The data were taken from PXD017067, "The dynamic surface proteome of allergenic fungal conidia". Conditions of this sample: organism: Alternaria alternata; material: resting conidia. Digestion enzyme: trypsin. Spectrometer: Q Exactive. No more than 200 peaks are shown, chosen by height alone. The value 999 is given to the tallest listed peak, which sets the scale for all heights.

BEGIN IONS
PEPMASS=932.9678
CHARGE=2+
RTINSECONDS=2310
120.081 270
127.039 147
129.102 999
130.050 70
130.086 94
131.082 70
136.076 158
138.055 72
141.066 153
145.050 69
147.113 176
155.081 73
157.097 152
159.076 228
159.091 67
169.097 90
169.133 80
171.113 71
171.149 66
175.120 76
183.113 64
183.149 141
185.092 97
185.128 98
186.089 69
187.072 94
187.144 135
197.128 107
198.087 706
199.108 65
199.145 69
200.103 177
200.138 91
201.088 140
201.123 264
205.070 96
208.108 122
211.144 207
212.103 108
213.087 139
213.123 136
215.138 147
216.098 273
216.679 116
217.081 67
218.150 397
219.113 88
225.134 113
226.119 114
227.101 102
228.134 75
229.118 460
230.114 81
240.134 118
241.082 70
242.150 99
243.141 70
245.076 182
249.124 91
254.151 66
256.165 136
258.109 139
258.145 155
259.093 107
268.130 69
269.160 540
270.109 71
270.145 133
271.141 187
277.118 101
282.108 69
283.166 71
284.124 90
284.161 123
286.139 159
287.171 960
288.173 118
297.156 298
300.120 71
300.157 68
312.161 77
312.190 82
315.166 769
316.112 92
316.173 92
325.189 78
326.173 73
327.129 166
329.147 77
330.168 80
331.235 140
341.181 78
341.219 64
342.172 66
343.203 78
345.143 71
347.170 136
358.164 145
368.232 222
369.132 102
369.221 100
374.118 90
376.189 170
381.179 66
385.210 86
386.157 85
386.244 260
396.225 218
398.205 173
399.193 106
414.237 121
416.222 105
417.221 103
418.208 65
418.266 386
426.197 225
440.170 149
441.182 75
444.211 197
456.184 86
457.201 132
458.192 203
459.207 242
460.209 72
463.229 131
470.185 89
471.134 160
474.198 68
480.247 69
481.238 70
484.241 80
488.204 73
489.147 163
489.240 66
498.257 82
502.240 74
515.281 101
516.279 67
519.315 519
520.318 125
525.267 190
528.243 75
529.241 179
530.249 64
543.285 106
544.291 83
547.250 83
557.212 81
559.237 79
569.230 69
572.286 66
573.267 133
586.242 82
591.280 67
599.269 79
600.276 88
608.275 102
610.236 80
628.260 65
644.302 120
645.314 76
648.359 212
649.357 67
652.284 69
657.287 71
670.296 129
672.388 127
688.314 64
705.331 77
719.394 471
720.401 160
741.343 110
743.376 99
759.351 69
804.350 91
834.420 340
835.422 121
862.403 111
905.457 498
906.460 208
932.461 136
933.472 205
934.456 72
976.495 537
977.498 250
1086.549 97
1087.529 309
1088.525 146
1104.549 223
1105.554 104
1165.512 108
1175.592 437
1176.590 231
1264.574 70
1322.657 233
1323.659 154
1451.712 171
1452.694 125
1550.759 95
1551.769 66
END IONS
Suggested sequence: GTGVVEFAQAADAETSIAK, probability 99%
Mass error: -0.2 ppm; Precursor neutral mass: 1863.921 Da; Order not fixed by the main ion series: G1-T2
Annotated peaks: 129.102 is y1-H2O; 287.171 is a4; 315.166 is b4; 198.087 is b3-H2O; 976.495 is y10; 519.315 is y5; 905.457 is y9; 719.394 is y7; 229.118 is internal VE; 1175.592 is y12; 218.150 is y2; 418.266 is y4; 834.420 is y8; 1087.529 is y11-NH3; 297.156 is b4-H2O; 216.098 is b3; 120.081 is immonium F; 201.123 is y2-NH3; 977.498 is y10 M+1; 1322.657 is y13; 1176.590 is y12 M+1; 159.076 is b2; 1104.549 is y11; 396.225 is b5-H2O; 648.359 is y6; 906.460 is y9 M+1; 525.267 is b6-H2O; 271.141 is internal AQA; 200.103 is internal AQ; 147.113 is y1; 1451.712 is y14; 376.189 is internal VEF; 720.401 is y7 M+1; 258.145 is internal TGV; 1323.659 is y13 M+1; 141.066 is b2-H2O; 157.097 is internal GV; 1088.525 is y11-NH3 M+1; 331.235 is y3; 201.088 is internal AE; 258.109 is internal AAD; 347.170 is internal FAQ; 256.165 is internal GVV; 520.318 is y5 M+1; 835.422 is y8 M+1; 414.237 is b5; 288.173 is a4 M+1; 240.134 is internal TGV-H2O; 1105.554 is y11 M+1; 277.118 is internal EF; 743.376 is b8-H2O; 185.128 is internal IA; 1086.549 is y11-H2O; 1550.759 is y15; 130.086 is y1-NH3; 187.072 is internal AD; 316.112 is internal DAE; 316.173 is b4 M+1; 200.138 is y2-H2O; 249.124 is internal EF-CO; 219.113 is internal FA; 385.210 is internal GVVE; 329.147 is internal AADA; 131.082 is a2; 199.145 is internal VV; 649.357 is y6 M+1; 171.149 is internal VV-CO; 1551.769 is y15 M+1; 418.208 is internal FAQA